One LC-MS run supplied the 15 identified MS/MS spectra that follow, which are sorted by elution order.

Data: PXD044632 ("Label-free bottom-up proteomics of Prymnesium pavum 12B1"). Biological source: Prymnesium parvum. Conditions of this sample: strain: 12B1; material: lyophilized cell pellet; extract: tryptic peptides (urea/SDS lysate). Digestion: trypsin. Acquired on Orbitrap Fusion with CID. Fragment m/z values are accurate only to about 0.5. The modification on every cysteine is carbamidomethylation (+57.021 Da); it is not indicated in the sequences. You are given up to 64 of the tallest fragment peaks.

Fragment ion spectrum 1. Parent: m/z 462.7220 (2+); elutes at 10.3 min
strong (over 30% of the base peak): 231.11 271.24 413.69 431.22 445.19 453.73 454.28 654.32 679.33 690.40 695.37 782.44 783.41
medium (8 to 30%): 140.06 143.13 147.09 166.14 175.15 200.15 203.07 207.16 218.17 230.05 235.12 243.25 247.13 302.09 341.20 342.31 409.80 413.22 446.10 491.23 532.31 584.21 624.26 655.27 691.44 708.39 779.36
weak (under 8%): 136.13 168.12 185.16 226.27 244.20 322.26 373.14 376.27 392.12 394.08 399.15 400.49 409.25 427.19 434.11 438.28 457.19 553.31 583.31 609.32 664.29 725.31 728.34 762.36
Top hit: AAGAYDGATK, probability 99%
Observed mass: 923.429 Da
Order not shown by the fragments: G7-T9
Interpreted peaks: {"147.09": "y1", "376.27": "y4", "491.23": "y5", "654.32": "y6", "725.31": "y7", "782.44": "y8", "143.13": "b2", "200.15": "b3", "271.24": "b4", "434.11": "b5", "708.39": "y7-NH3", "243.25": "a4", "453.73": "precursor-H2O^2", "136.13": "immonium Y", "655.27": "y6 isotope", "783.41": "y8 isotope"}

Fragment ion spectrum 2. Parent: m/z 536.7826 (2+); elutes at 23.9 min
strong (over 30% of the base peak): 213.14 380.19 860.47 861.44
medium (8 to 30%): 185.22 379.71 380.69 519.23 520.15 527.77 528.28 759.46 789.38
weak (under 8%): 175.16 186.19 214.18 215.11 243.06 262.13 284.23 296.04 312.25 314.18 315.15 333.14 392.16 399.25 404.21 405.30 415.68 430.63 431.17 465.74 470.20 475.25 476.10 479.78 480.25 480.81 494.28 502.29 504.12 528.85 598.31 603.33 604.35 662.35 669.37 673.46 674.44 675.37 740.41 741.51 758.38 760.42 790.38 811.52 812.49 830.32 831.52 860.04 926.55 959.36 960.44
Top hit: IVADAQAAADK, probability 99%
Observed mass: 1071.551 Da
Order not shown by the fragments: I1-V2
Interpreted peaks: {"262.13": "y2", "333.14": "y3", "404.21": "y4", "475.25": "y5", "603.33": "y6", "674.44": "y7", "789.38": "y8", "860.47": "y9", "213.14": "b2", "284.23": "b3", "399.25": "b4", "470.20": "b5", "598.31": "b6", "669.37": "b7", "740.41": "b8", "811.52": "b9", "926.55": "b10", "185.22": "a2", "527.77": "precursor-H2O^2", "675.37": "y7 isotope", "741.51": "b8 isotope", "790.38": "y8 isotope", "861.44": "y9 isotope"}

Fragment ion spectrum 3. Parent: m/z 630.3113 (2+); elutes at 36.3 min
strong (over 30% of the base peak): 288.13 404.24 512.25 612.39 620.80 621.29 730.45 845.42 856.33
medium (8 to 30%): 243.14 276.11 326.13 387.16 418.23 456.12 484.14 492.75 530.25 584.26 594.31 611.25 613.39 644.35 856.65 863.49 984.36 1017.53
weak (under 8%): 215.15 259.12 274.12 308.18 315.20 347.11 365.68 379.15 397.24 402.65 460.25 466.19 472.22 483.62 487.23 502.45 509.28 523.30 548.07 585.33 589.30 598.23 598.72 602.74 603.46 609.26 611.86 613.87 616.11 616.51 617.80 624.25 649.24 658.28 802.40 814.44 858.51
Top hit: ELTADPSQGSVR, probability 90%
Observed mass: 1258.608 Da
Order not shown by the fragments: E1-L2, T3-A4, P6-Q8, G9-S10, V11-R12
Interpreted peaks: {"274.12": "y2", "418.23": "y4", "730.45": "y7", "365.68": "y7^2", "845.42": "y8", "1017.53": "y10", "509.28": "y10^2", "243.14": "b2", "530.25": "b5", "326.13": "b3-H2O", "397.24": "b4-H2O", "512.25": "b5-H2O", "609.26": "b6-H2O", "215.15": "a2", "387.16": "a4", "814.44": "a8", "621.29": "precursor-H2O^2"}

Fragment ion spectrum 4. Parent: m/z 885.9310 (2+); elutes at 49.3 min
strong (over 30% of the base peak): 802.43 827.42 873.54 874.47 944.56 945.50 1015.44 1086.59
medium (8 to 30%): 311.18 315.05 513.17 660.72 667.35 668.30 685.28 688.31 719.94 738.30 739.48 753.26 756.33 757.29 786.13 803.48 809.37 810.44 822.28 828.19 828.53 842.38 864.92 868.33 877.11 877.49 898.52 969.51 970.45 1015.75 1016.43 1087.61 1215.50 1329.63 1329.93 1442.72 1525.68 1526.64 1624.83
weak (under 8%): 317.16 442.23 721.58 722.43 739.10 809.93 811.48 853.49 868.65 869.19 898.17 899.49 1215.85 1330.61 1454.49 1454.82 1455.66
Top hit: EAQLNEAAAANNDAAAVK, probability 99%
Observed mass: 1769.847 Da
Order not shown by the fragments: E1-A2, N12-A15
Interpreted peaks: {"317.16": "y3", "688.31": "y7", "802.43": "y8", "873.54": "y9", "944.56": "y10", "1015.44": "y11", "1086.59": "y12", "1215.50": "y13", "1329.63": "y14", "1442.72": "y15", "786.13": "y16^2", "685.28": "b6", "756.33": "b7", "827.42": "b8", "898.52": "b9", "969.51": "b10", "1454.82": "b15", "1525.68": "b16", "1624.83": "b17", "311.18": "b3-H2O", "667.35": "b6-H2O", "668.30": "b6-NH3", "738.30": "b7-H2O", "809.37": "b8-H2O", "877.11": "precursor-H2O^2", "757.29": "b7 isotope", "803.48": "y8 isotope", "874.47": "y9 isotope", "899.49": "b9 isotope", "945.50": "y10 isotope", "970.45": "b10 isotope", "1087.61": "y12 isotope", "1455.66": "b15 isotope"}

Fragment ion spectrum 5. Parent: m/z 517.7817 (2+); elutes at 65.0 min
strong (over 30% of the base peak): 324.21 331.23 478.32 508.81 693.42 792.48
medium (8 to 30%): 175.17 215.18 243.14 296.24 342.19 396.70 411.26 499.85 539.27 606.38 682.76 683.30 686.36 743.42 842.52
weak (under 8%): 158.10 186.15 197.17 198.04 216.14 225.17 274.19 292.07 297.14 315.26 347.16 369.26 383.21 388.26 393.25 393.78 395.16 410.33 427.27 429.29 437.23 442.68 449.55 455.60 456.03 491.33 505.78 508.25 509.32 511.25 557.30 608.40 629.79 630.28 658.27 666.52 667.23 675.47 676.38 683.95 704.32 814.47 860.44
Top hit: ELVSQFGVR, probability 99%
Observed mass: 1033.549 Da
Order not shown by the fragments: E1-L2
Interpreted peaks: {"175.17": "y1", "274.19": "y2", "331.23": "y3", "478.32": "y4", "606.38": "y5", "693.42": "y6", "792.48": "y7", "396.70": "y7^2", "243.14": "b2", "342.19": "b3", "429.29": "b4", "557.30": "b5", "704.32": "b6", "860.44": "b8", "158.10": "y1-NH3", "675.47": "y6-H2O", "225.17": "b2-H2O", "324.21": "b3-H2O", "411.26": "b4-H2O", "539.27": "b5-H2O", "686.36": "b6-H2O", "743.42": "b7-H2O", "842.52": "b8-H2O", "215.18": "a2", "508.81": "precursor-H2O^2"}

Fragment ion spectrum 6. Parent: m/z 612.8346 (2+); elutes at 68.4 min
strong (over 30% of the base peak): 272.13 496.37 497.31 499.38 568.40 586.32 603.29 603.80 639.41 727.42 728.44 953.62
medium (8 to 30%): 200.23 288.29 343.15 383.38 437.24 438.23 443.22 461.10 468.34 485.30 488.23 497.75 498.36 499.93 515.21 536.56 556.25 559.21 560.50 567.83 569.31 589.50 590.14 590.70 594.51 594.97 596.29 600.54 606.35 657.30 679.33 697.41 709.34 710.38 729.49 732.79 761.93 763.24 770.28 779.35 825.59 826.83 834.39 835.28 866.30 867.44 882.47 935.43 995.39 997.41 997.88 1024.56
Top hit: GAALAALAADGAPR, probability 99%
Observed mass: 1223.655 Da
Order not shown by the fragments: G1-A3, L4-A6, P13-R14
Interpreted peaks: {"272.13": "y2", "343.15": "y3", "515.21": "y5", "586.32": "y6", "657.30": "y7", "770.28": "y8", "200.23": "b3", "568.40": "b7", "639.41": "b8", "710.38": "b9", "825.59": "b10", "882.47": "b11", "953.62": "b12", "437.24": "b6-H2O", "935.43": "b12-H2O", "603.80": "precursor-H2O^2"}

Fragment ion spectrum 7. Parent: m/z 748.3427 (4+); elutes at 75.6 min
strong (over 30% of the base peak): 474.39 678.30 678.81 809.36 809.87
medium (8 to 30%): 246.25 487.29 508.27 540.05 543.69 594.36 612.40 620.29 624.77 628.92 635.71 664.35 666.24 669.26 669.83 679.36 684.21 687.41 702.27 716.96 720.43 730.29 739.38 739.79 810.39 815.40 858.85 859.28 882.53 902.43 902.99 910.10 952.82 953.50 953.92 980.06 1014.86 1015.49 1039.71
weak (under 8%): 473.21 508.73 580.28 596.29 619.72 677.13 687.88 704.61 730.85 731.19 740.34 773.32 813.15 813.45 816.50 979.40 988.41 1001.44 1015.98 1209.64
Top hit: ARTDEEIEAATSVPM(ox)SELRDPEADDAR, probability 90%
Observed mass: 2989.342 Da
Order not shown by the fragments: A1-E5, E8-A9, P14-D20, P21-D25, A26-R27
Interpreted peaks: {"246.25": "y2", "773.32": "y7", "540.05": "y14^3", "858.85": "y15^2", "902.43": "y16^2", "952.82": "y17^2", "988.41": "y18^2", "1209.64": "y22^2", "702.27": "b6", "815.40": "b7", "1015.49": "b9", "508.27": "b9^2", "543.69": "b10^2", "594.36": "b11^2", "979.40": "y18-H2O^2", "684.21": "b6-H2O", "678.30": "b13-H2O^2", "687.41": "b13^2 or y12^2", "809.36": "y14^2 or b15^2", "816.50": "b7 isotope"}

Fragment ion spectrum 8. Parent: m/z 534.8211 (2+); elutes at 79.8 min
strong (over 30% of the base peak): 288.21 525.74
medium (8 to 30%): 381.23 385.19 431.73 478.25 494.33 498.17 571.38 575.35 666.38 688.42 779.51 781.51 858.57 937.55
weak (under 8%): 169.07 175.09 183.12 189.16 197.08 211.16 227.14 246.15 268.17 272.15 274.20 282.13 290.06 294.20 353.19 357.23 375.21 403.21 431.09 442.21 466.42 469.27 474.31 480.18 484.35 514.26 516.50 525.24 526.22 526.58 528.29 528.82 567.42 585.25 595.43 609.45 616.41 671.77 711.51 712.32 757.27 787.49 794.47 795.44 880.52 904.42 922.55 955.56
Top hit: LPAVITADLR, probability 99%
Observed mass: 1067.628 Da
Order not shown by the fragments: none
Interpreted peaks: {"175.09": "y1", "288.21": "y2", "403.21": "y3", "474.31": "y4", "575.35": "y5", "688.42": "y6", "787.49": "y7", "858.57": "y8", "478.25": "y9^2", "211.16": "b2", "282.13": "b3", "381.23": "b4", "494.33": "b5", "595.43": "b6", "666.38": "b7", "781.51": "b8", "385.19": "y3-H2O", "937.55": "y9-H2O", "183.12": "a2", "353.19": "a4", "525.74": "precursor-H2O^2"}

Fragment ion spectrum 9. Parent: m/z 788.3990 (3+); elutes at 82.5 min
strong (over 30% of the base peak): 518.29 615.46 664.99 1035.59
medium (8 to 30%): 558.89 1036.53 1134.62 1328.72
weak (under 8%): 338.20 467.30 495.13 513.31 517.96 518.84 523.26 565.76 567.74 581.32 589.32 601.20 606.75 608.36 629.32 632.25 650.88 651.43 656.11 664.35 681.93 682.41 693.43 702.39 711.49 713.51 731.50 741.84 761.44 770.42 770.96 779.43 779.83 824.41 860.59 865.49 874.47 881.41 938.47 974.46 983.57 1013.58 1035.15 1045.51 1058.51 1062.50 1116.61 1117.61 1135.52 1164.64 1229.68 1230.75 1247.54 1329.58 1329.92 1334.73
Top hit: ALHDQPVVNAAIVPGGDEIEYR, probability 99%
Observed mass: 2362.175 Da
Order not shown by the fragments: A1-A10, D17-E20, Y21-R22
Interpreted peaks: {"338.20": "y2", "881.41": "y7", "938.47": "y8", "1035.59": "y9", "518.29": "y9^2", "1134.62": "y10", "567.74": "y10^2", "1045.51": "b10", "523.26": "b10^2", "1116.61": "b11", "558.89": "b11^2", "1229.68": "b12", "615.46": "b12^2", "1328.72": "b13", "664.99": "b13^2", "713.51": "b14^2", "770.42": "b16^2", "650.88": "y12-H2O^2", "1036.53": "y9 isotope", "1117.61": "b11 isotope", "1135.52": "y10 isotope", "1230.75": "b12 isotope", "1329.58": "b13 isotope"}

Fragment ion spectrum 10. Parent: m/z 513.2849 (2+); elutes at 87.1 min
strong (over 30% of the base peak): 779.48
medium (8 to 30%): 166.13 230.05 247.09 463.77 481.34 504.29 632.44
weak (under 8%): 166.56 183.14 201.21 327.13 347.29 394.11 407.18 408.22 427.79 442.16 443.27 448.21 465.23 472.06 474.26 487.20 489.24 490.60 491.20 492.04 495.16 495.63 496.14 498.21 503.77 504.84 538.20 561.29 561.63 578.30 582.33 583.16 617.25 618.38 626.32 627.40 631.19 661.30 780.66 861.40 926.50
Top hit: VM(ox)FALTSIK, probability 99%
Observed mass: 1024.555 Da
Order not shown by the fragments: S7-K9
Interpreted peaks: {"347.29": "y3", "632.44": "y6", "779.48": "y7", "926.50": "y8", "463.77": "y8^2", "247.09": "b2", "394.11": "b3", "465.23": "b4", "578.30": "b5", "230.05": "b2-NH3", "504.29": "precursor-H2O^2", "780.66": "y7 isotope"}

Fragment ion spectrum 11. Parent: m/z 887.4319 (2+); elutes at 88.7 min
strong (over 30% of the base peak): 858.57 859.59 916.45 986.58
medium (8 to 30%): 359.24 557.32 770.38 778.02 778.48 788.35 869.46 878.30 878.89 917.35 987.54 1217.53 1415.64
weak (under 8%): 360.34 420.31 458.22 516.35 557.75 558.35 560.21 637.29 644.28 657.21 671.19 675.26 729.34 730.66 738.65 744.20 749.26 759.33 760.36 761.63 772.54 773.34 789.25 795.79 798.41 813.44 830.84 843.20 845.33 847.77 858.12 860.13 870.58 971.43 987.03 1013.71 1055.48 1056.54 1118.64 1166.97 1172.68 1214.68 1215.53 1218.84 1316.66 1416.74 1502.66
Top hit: DISDEDIQPGFVVSPR, probability 99%
Observed mass: 1772.849 Da
Order not shown by the fragments: D1-E5, P9-F11, P15-R16
Interpreted peaks: {"359.24": "y3", "458.22": "y4", "557.32": "y5", "858.57": "y8", "986.58": "y9", "1214.68": "y11", "560.21": "b5", "675.26": "b6", "788.35": "b7", "916.45": "b8", "1217.53": "b11", "1316.66": "b12", "1415.64": "b13", "1502.66": "b14", "657.21": "b6-H2O", "770.38": "b7-H2O", "760.36": "a7", "878.30": "precursor-H2O^2", "360.34": "y3 isotope", "789.25": "b7 isotope", "859.59": "y8 isotope", "917.35": "b8 isotope", "1215.53": "y11 isotope", "1416.74": "b13 isotope"}

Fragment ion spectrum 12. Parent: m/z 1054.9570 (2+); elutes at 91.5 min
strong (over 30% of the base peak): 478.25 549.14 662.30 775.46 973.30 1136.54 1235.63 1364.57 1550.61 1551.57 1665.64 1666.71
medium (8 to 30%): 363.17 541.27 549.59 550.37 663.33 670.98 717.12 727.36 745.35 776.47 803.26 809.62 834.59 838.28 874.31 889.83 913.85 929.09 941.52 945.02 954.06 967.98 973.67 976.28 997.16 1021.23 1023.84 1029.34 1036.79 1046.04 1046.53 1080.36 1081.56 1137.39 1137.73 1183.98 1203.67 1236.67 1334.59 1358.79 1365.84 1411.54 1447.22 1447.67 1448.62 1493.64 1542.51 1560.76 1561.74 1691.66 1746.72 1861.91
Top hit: ASEGVDGEEVDDMLLADDTK, probability 99%
Observed mass: 2107.899 Da
Order not shown by the fragments: A1-S2, E3-V5, T19-K20
Interpreted peaks: {"363.17": "y3", "478.25": "y4", "549.14": "y5", "662.30": "y6", "775.46": "y7", "1136.54": "y10", "1235.63": "y11", "1364.57": "y12", "1493.64": "y13", "1550.61": "y14", "1665.64": "y15", "976.28": "y18^2", "745.35": "b8", "874.31": "b9", "973.30": "b10", "1203.67": "b12", "1334.59": "b13", "1447.67": "b14", "1560.76": "b15", "1746.72": "b17", "1861.91": "b18", "541.27": "b6-H2O", "727.36": "b8-H2O", "1046.04": "precursor-H2O^2", "663.33": "y6 isotope", "776.47": "y7 isotope", "1137.39": "y10 isotope", "1236.67": "y11 isotope", "1448.62": "b14 isotope", "1551.57": "y14 isotope", "1561.74": "b15 isotope", "1666.71": "y15 isotope"}

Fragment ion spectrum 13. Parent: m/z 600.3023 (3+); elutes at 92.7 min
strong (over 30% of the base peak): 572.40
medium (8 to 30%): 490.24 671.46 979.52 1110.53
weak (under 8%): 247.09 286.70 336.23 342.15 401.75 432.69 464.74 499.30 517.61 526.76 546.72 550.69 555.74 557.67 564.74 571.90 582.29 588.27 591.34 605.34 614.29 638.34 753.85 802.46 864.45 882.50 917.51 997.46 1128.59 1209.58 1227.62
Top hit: EYLHLPEDMVPNTLK, probability 90%
Observed mass: 1797.885 Da
Order not shown by the fragments: E1-E7, P11-K15
Interpreted peaks: {"572.40": "y5", "286.70": "y5^2", "671.46": "y6", "336.23": "y6^2", "802.46": "y7", "917.51": "y8", "882.50": "b7", "997.46": "b8", "1128.59": "b9", "564.74": "b9^2", "1227.62": "b10", "614.29": "b10^2", "638.34": "b5-H2O", "864.45": "b7-H2O", "979.52": "b8-H2O", "490.24": "b8-H2O^2", "1110.53": "b9-H2O", "555.74": "b9-H2O^2", "1209.58": "b10-H2O"}

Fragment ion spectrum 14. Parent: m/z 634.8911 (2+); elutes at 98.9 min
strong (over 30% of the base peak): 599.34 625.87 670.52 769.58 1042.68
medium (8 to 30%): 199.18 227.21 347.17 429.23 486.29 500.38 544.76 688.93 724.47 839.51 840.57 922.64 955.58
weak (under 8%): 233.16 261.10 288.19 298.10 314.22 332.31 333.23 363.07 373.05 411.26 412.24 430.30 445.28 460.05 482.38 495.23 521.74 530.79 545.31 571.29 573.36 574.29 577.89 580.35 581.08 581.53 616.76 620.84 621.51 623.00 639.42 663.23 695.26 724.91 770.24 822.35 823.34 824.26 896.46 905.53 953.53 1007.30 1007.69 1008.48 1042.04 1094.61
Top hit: LLSDAVPLISIK, probability 99%
Observed mass: 1267.768 Da
Order not shown by the fragments: S10-K12
Interpreted peaks: {"347.17": "y3", "573.36": "y5", "670.52": "y6", "769.58": "y7", "840.57": "y8", "955.58": "y9", "1042.68": "y10", "227.21": "b2", "314.22": "b3", "429.23": "b4", "500.38": "b5", "599.34": "b6", "922.64": "b9", "411.26": "b4-H2O", "482.38": "b5-H2O", "199.18": "a2", "625.87": "precursor-H2O^2", "430.30": "b4 isotope"}

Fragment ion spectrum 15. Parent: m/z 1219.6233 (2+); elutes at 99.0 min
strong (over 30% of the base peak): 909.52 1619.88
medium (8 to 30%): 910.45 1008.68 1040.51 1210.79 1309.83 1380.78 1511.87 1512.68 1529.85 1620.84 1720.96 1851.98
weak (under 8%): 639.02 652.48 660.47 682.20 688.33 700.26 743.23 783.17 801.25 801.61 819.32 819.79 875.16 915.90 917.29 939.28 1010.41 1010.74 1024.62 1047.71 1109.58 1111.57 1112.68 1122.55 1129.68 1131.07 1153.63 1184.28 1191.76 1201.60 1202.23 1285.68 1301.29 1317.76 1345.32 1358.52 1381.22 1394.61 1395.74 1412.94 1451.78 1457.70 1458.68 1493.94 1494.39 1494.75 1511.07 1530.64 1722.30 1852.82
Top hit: TSVADIMTPAAAVTTVPSSYTVQK, probability 90%
Observed mass: 2437.232 Da
Order not shown by the fragments: T1-I6, P9-A10, V13-T14, P17-K24
Interpreted peaks: {"909.52": "y8", "1008.68": "y9", "1109.58": "y10", "1309.83": "y12", "1380.78": "y13", "1451.78": "y14", "1619.88": "y16", "1720.96": "y17", "1851.98": "y18", "819.32": "b8", "1129.68": "b12", "1529.85": "b16", "1040.51": "b11-H2O", "1111.57": "b12-H2O", "1511.87": "b16-H2O", "910.45": "y8 isotope", "1512.68": "b16-H2O isotope", "1620.84": "y16 isotope", "1852.82": "y18 isotope"}